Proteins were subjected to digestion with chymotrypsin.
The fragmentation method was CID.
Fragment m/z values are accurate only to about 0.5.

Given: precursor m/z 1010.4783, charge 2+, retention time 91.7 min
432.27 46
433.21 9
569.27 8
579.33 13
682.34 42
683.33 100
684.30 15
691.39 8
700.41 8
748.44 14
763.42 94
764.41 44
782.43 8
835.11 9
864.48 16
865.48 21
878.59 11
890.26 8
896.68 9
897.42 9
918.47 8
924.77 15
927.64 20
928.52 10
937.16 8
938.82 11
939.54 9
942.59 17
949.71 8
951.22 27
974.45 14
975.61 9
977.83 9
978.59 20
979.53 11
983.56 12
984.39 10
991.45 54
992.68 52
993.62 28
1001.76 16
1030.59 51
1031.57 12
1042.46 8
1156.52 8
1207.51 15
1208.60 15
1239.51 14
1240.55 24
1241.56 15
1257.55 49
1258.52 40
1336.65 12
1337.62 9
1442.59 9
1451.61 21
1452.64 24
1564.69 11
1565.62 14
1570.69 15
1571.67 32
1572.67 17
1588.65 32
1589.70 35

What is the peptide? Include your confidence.
NIDILDENDNTPSFPKST (confidence 99%)

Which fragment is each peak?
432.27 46 y4
433.21 9 y4 isotope
569.27 8 b5
579.33 13 y5
682.34 42 ?
683.33 100 ?
684.30 15 ?
691.39 8 ?
700.41 8 ?
748.44 14 ?
763.42 94 y7
764.41 44 y7 isotope
782.43 8 ?
835.11 9 ?
864.48 16 y8
865.48 21 ?
878.59 11 ?
890.26 8 ?
896.68 9 ?
897.42 9 ?
918.47 8 ?
924.77 15 ?
927.64 20 ?
928.52 10 ?
937.16 8 ?
938.82 11 ?
939.54 9 ?
942.59 17 ?
949.71 8 ?
951.22 27 ?
974.45 14 ?
975.61 9 ?
977.83 9 ?
978.59 20 y9
979.53 11 y9 isotope
983.56 12 ?
984.39 10 ?
991.45 54 ?
992.68 52 ?
993.62 28 ?
1001.76 16 p-H2O++
1030.59 51 ?
1031.57 12 ?
1042.46 8 b9
1156.52 8 b10
1207.51 15 y11
1208.60 15 ?
1239.51 14 b11-H2O
1240.55 24 b11-NH3
1241.56 15 b11-NH3 isotope
1257.55 49 b11
1258.52 40 b11 isotope
1336.65 12 y12
1337.62 9 ?
1442.59 9 ?
1451.61 21 y13
1452.64 24 y13 isotope
1564.69 11 y14
1565.62 14 ?
1570.69 15 b14-H2O
1571.67 32 b14-NH3
1572.67 17 b14-NH3 isotope
1588.65 32 b14
1589.70 35 b14 isotope

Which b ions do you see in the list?
b5, b9, b10, b11 and b14.

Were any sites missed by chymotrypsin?
missed=1; after L5.

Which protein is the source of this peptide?
Protocadherin Fat 4 (FAT4, Q6V0I7), residues 1302 to 1319.